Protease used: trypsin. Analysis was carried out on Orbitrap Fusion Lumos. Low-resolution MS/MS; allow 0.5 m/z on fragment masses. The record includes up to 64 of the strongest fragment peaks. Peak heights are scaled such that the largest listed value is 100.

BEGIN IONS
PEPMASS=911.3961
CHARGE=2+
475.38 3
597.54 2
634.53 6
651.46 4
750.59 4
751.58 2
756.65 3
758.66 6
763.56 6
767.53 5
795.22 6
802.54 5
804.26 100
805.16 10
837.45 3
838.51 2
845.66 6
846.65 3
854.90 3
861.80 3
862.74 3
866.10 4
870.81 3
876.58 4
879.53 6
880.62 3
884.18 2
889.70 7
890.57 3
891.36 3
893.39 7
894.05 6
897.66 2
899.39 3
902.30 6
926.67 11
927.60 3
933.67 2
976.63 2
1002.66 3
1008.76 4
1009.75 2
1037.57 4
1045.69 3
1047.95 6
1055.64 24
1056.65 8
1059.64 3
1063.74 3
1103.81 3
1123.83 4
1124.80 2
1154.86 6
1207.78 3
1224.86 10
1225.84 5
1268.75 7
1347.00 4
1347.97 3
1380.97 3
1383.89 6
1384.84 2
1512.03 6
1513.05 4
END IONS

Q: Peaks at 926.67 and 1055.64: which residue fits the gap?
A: With a residue mass of 129.04, glutamate (E) matches the gap of 128.97.

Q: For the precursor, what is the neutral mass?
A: The m/z less the proton mass (1.00728), all multiplied by 2, is 1820.778 Da.

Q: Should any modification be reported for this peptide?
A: No, none.

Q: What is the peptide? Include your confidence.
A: {"FYGADNVEYESEAEAK": 0.99}

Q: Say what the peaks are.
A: 634.53 = y6; 651.46 = b6-NH3; 750.59 = b7-NH3; 751.58 = b7-NH3 iso1; 763.56 = y7; 767.53 = b7; 879.53 = b8-NH3; 880.62 = b8-NH3 iso1; 926.67 = y8; 927.60 = y8 iso1; 1037.57 = y9-H2O; 1055.64 = y9; 1056.65 = y9 iso1; 1059.64 = b9; 1154.86 = y10; 1268.75 = y11; 1383.89 = y12; 1384.84 = y12 iso1

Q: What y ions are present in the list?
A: y6, y7, y8, y9, y10, y11 and y12.

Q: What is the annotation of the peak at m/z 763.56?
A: m/z 763.56 is y7: the last 7 residues (ESEAEAK), charge 1+.

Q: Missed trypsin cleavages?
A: No site was missed.

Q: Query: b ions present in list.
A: b7 and b9.